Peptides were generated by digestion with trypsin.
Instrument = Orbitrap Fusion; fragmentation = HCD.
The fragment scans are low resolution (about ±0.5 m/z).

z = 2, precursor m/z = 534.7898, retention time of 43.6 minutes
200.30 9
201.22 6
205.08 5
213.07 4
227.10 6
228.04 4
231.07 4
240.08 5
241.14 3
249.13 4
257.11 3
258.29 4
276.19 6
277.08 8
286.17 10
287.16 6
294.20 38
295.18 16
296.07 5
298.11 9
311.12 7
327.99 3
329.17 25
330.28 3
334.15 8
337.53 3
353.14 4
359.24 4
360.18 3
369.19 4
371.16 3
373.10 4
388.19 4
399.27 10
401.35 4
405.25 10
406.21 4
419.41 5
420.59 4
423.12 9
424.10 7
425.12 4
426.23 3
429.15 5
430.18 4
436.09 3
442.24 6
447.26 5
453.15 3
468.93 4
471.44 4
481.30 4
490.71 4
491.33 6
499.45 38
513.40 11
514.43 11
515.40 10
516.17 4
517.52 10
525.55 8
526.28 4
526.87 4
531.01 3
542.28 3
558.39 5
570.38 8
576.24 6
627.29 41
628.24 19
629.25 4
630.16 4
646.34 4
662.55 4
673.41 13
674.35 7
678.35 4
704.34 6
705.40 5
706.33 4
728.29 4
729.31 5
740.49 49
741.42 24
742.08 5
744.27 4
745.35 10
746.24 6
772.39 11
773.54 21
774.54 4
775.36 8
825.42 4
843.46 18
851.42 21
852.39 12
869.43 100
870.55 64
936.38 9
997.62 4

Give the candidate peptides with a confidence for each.
AKELGFEFK - very high, 99%

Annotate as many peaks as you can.
200.30 [b2], 276.19 [y2-H2O], 294.20 [y2], 311.12 [b3-H2O], 329.17 [b3], 405.25 [y3-H2O], 423.12 [y3], 442.24 [b4], 481.30 [b5-H2O], 499.45 [y8^2+ or b5], 570.38 [y4], 627.29 [y5], 628.24 [y5 M+1], 646.34 [b6], 740.49 [y6], 741.42 [y6 M+1], 775.36 [b7], 851.42 [y7-H2O], 869.43 [y7], 870.55 [y7 M+1], 997.62 [y8]

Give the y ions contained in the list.
y2, y3, y4, y5, y6, y7 and y8.

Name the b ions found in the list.
b2, b3, b4, b6 and b7.